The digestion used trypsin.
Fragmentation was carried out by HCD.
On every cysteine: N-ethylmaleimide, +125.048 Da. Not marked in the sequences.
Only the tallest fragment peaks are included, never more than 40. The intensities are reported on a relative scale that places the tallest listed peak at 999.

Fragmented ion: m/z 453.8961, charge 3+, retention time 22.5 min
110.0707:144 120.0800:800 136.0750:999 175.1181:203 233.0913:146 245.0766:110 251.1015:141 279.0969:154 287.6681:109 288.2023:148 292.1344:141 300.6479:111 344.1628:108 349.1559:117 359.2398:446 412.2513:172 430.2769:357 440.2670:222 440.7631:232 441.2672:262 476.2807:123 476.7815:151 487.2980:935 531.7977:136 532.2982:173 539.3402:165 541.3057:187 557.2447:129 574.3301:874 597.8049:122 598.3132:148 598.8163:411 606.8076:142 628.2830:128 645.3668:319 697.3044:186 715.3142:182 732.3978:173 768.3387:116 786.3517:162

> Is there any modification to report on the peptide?
None to report.

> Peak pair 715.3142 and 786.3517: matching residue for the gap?
With a residue mass of 71.0371, alanine (A) matches the gap of 71.0375.

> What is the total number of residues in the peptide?
It contains 14 residues.

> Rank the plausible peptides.
* FGSHQASASGAALR: confident

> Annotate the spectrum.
{"487.2980": "y(5)", "574.3301": "y(6)", "120.0800": "imm(F)", "359.2398": "y(3)", "430.2769": "y(4)", "645.3668": "y(7)", "175.1181": "y(1)", "697.3044": "b(7)-H2O", "715.3142": "b(7)", "732.3978": "y(8)", "786.3517": "b(8)", "288.2023": "y(2)", "110.0707": "imm(H)", "606.8076": "y(13)++", "557.2447": "b(5)", "628.2830": "b(6)", "597.8049": "y(13)-H2O++", "349.1559": "b(7)-H2O++", "768.3387": "b(8)-H2O", "287.6681": "y(6)++"}

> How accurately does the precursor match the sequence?
Calculation gives m/z 453.8970, hence an error of -1.9 ppm.

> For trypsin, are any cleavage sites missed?
Missed sites: 0.

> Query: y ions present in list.
y1, y2, y3, y4, y5, y6, y7, y8 and y13.

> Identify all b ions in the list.
b5, b6, b7 and b8.